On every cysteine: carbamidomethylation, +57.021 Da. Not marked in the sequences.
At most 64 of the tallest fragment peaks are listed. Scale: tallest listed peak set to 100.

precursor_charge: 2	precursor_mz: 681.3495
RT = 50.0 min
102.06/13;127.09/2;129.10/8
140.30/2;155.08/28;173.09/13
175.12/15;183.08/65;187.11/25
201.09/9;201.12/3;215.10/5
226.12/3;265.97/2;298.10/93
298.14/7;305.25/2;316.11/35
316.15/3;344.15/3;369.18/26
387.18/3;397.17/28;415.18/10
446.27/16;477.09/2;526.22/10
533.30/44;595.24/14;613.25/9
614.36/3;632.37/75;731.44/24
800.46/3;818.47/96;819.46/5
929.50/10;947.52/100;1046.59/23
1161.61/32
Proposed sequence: (ac)-SADVESVVSGTLR
ID confidence: moderate, 80%
Fragment matches:
a(1): 102.06
a(2): 173.09
y(1): 175.12
b(2)-H2O: 183.08
internal SV: 187.11
b(2): 201.09
internal DV: 215.10
b(3)-H2O: 298.10
internal VES-H2O: 298.14
b(3): 316.11
internal VES: 316.15
a(4): 387.18
b(4)-H2O: 397.17
b(4): 415.18
y(4): 446.27
b(5)-H2O: 526.22
y(5): 533.30
b(6)-H2O: 613.25
y(6)-H2O: 614.36
y(6): 632.37
y(7): 731.44
y(8)-H2O: 800.46
y(8): 818.47
y(9)-H2O: 929.50
y(9): 947.52
y(10): 1046.59
y(11): 1161.61

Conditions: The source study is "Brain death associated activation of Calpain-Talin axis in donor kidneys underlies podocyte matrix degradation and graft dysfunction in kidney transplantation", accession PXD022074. In terms of species, the sample is from Homo sapiens. Conditions of this sample: run type: fraction series; material: kidney cortex biopsy, pooled; fraction: gel slice 12. Protein cleavage by trypsin. Source instrument: Q Exactive HF.